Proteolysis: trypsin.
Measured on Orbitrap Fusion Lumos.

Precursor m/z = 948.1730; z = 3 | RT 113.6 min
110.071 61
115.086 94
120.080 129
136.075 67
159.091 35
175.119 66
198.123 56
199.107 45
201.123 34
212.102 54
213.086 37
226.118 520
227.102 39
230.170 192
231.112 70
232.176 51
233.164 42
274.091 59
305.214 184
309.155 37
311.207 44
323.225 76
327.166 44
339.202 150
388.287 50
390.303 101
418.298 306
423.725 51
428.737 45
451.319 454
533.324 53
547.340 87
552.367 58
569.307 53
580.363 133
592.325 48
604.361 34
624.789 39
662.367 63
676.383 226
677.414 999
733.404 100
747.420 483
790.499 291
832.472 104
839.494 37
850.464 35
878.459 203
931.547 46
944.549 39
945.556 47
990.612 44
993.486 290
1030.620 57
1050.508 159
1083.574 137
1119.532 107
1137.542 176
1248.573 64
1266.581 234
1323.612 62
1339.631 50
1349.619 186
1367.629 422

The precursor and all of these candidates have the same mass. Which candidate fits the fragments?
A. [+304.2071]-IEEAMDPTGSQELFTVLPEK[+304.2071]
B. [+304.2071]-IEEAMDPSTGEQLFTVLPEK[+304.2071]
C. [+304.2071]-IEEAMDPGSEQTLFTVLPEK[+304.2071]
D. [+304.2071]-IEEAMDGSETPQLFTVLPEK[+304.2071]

[+304.2071]-IEEAMDGSETPQLFTVLPEK[+304.2071], option D.

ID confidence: almost certain
Marked peaks: imm. F = 120.08; int. PQ-28 = 198.12; int. TP = 199.11; int. TV = 201.12; int. PQ = 226.12; int. PE = 227.10; cleaved tag = 305.21; int. TPQ-18 = 309.16; int. TPQ = 327.17; int. PQL = 339.20; a1 = 390.30; b1 = 418.30; y1 = 451.32; b2 = 547.34; y2 = 580.36; b3 = 676.38; y3 = 677.41; b4 = 747.42; y4 = 790.50; a5 = 850.46; b5 = 878.46; y6 = 990.61; b6 = 993.49; b7 = 1050.51; b8-18 = 1119.53; b8 = 1137.54; b9-18 = 1248.57; b9 = 1266.58; a10 = 1339.63; b10-18 = 1349.62; b10 = 1367.63